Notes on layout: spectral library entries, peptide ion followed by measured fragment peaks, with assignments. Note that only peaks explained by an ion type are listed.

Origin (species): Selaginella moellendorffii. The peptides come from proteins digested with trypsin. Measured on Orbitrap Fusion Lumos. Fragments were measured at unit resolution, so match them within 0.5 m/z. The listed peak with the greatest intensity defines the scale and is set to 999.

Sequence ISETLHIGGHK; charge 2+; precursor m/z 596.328
511.4 <51> <y5>,
587.7 <999> <precursor-18^2+>,
648.5 <117> <y6>,
681.4 <55> <b6>
Estimated confidence: 99%

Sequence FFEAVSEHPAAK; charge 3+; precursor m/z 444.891
267.2 <218> <a2>,
295.3 <121> <b2>,
370.4 <63> <y7^2+>,
386.4 <41> <y4>,
387.5 <10> <y4 isotope>,
420.1 <84> <y8^2+>,
424.3 <35> <b3>,
455.4 <51> <y9^2+>,
495.4 <14> <b4>,
511.1 <400> <y10-18^2+>,
520.2 <999> <y10^2+>,
593.7 <279> <y11^2+>,
739.5 <75> <y7>,
740.5 <31> <y7 isotope>
Estimated confidence: 99%